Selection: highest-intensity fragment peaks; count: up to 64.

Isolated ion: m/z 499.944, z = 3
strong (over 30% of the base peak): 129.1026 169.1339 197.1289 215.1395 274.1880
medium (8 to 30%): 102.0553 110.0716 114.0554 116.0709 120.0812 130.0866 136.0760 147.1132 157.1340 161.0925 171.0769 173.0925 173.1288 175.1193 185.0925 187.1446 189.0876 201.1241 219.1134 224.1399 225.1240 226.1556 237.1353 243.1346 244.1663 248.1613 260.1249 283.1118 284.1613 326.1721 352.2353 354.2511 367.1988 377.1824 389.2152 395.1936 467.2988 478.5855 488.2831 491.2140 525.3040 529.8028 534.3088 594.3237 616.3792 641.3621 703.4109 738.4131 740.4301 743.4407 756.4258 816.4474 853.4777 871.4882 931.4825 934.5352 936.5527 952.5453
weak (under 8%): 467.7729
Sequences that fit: not identified
Precursor neutral mass: 1496.810 Da

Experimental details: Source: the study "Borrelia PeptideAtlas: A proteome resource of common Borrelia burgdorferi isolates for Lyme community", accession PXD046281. Species sampled: Borreliella burgdorferi. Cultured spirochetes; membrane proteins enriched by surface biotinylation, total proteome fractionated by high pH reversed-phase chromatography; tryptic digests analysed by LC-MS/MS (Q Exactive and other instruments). Conditions of this sample: run type: fraction series; strain: B31-5A4; extract: total proteome, high pH reversed-phase fractionation; fraction: fraction 14.